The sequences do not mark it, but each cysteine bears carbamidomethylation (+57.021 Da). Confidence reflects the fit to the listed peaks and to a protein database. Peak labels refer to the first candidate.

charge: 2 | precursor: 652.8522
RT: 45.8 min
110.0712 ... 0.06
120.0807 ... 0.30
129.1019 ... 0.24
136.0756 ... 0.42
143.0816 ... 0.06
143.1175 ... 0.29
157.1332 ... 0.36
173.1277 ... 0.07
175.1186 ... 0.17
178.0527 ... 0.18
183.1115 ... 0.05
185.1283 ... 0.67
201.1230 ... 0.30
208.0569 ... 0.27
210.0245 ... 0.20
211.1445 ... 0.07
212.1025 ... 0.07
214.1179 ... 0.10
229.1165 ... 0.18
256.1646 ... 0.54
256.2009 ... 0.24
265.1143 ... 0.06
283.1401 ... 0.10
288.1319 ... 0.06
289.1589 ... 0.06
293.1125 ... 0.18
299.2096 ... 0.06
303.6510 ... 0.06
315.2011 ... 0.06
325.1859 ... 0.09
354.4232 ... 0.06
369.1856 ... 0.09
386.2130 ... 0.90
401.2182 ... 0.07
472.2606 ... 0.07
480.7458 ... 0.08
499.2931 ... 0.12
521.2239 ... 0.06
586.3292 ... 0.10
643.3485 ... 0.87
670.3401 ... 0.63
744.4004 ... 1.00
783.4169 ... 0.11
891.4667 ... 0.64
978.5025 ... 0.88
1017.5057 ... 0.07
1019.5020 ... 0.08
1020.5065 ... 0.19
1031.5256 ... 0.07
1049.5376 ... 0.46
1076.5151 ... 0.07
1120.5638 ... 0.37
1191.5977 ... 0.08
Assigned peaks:
120.0807 → immonium F
143.0816 → int. AA
157.1332 → a2
173.1277 → int. SI-CO
175.1186 → y1
183.1115 → int. SI-H2O
185.1283 → b2
201.1230 → int. SI
211.1445 → int. IP
212.1025 → int. PGG
214.1179 → int. AAA
256.1646 → b3
289.1589 → y3
325.1859 → int. IPGG
369.1856 → y4-NH3
386.2130 → y4
480.7458 → y10-H2O(2+)
499.2931 → y5
586.3292 → y6
643.3485 → y7
744.4004 → y8
891.4667 → y9
978.5025 → y10
1031.5256 → y11-H2O
1049.5376 → y11
1120.5638 → y12
1191.5977 → y13
Peptide candidates:
1. IAAASFTGSIPGGR (confidence 99%)
Modifications: none | Chemical formula: C57H93N17O18 | Calculated monoisotopic mass: 1303.6884 Da | Intensity explained: 68% | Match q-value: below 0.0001 | Protein match: NAD-dependent aldehyde dehydrogenase (RAM_30625, A0A9R0P1M2) | Position in protein: 199-212 | Protein's organism: Amycolatopsis mediterranei | Measured neutral mass: 1303.690 Da | Residues the ladder does not order: none

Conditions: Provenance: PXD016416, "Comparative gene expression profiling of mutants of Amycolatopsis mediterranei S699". Material from Amycolatopsis mediterranei S699 was analysed. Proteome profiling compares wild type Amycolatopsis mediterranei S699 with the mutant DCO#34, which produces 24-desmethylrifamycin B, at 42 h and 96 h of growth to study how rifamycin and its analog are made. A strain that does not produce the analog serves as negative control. Digestion was done with trypsin. MS/MS acquired on Q Exactive.